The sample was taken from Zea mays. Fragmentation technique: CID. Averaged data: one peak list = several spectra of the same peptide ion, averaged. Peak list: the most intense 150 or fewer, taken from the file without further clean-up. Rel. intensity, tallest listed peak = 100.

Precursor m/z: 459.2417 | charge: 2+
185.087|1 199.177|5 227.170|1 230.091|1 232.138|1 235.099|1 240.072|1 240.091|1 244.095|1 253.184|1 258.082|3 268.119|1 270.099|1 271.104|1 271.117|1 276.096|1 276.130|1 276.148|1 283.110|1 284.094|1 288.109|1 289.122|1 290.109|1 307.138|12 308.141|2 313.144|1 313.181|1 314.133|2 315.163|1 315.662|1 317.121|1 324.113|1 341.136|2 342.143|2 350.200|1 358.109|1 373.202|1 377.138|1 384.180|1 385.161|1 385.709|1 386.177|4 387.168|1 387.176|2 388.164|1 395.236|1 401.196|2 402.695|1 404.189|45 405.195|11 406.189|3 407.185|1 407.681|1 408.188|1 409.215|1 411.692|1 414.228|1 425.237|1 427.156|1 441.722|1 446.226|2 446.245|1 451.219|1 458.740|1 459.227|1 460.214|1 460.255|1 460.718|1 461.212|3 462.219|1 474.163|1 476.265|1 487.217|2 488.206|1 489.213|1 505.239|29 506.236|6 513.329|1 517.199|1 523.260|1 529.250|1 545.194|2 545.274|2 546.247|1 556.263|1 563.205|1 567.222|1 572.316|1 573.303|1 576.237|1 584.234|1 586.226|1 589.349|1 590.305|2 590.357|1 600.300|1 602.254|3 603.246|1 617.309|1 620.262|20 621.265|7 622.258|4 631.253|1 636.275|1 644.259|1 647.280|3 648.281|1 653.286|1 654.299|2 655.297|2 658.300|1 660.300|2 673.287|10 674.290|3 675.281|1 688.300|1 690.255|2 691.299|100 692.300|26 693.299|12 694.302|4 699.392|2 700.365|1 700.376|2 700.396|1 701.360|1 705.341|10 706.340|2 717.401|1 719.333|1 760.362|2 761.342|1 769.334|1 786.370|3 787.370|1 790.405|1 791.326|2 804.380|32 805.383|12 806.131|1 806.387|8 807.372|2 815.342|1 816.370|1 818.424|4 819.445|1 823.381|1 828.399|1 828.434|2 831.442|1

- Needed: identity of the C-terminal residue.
  K (lysine).

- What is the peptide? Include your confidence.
  LLADTPC(+57.02)K (very strong, 99%)

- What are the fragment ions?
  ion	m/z
a2	199.177
b2	227.170
y2-NH3	290.109
y2	307.138
y2 iso1	308.141
DTP internal	314.133
ADTP internal	385.161
y3-H2O	386.177
y3-NH3	387.168
y3-H2O iso1	387.176
LADT internal	401.196
y7++	402.695
y3	404.189
y3 iso1	405.195
DTPC(+57.02) internal	474.163
y4-H2O	487.217
y4-NH3	488.206
y4-NH3 iso1	489.213
y4	505.239
y4 iso1	506.236
y5-H2O	602.254
y5-NH3	603.246
y5	620.262
y5 iso1	621.265
y5 iso2	622.258
y6-H2O	673.287
y6-H2O iso1	674.290
y6	691.299
y6 iso1	692.300
y6 iso2	693.299
y6 iso3	694.302
y7-H2O	786.370
y7-H2O iso1	787.370
y7	804.380
y7 iso1	805.383
y7 iso2	806.387

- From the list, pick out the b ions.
  b2.

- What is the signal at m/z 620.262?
  The identity of the m/z 620.262 peak is y5: the last 5 residues (DTPCK), charge 1+.

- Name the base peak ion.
  It is y6 at m/z 691.299: the last 6 residues (ADTPCK), charge 1+.

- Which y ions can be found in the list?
  y2, y3, y4, y5, y6 and y7.